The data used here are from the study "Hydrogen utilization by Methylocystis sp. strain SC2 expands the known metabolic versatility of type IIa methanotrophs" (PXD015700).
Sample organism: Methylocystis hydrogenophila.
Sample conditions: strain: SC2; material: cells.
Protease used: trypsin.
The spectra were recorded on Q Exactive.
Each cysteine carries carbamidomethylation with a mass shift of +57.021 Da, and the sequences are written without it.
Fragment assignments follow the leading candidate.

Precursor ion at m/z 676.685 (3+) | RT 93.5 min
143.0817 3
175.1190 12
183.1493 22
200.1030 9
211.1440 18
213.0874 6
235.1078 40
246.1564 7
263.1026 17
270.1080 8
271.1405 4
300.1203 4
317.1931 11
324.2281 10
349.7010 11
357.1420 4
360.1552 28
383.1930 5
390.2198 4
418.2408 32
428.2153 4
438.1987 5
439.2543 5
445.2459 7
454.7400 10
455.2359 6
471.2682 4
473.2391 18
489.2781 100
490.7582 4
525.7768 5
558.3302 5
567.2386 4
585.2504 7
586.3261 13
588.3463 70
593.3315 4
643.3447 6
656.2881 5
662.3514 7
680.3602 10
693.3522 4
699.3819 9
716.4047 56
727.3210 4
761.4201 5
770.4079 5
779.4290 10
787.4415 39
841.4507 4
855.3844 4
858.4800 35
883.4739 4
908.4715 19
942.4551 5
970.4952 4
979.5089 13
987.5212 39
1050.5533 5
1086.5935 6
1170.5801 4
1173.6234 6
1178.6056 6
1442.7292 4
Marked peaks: [(175.1190, "y1"), (246.1564, "y2"), (317.1931, "y3"), (418.2408, "y4"), (489.2781, "y5"), (588.3463, "y6"), (716.4047, "y7"), (787.4415, "y8"), (858.4800, "y9"), (987.5212, "y10"), (1086.5935, "y11"), (1173.6234, "y12"), (693.3522, "y14(2+)"), (1442.7292, "y15"), (883.4739, "y18(2+)"), (263.1026, "b2"), (360.1552, "b3"), (473.2391, "b4"), (586.3261, "b5"), (643.3447, "b6"), (942.4551, "b9"), (471.2682, "y5-H2O"), (699.3819, "y7-NH3"), (349.7010, "y7-H2O(2+)"), (770.4079, "y8-NH3"), (841.4507, "y9-NH3"), (970.4952, "y10-NH3"), (235.1078, "a2"), (445.2459, "a4"), (558.3302, "a5"), (143.0817, "int(AA)"), (183.1493, "int(PI-CO)"), (200.1030, "int(AQ)"), (211.1440, "int(PI)"), (213.0874, "int(PD)"), (270.1080, "int(GPD)"), (271.1405, "int(AAQ)"), (300.1203, "int(PDS)"), (324.2281, "int(PIL)"), (357.1420, "int(GPDS)"), (383.1930, "int(LGPD)"), (593.3315, "int(PILGPD)")]
Suggested sequence: DFPILGPDSVEAAQVATAAR
Certainty: 0.99
Monoisotopic mass: 2027.0324 Da | Bonds covered: 17 of 19 | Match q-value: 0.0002 | Neutral mass: 2027.033 Da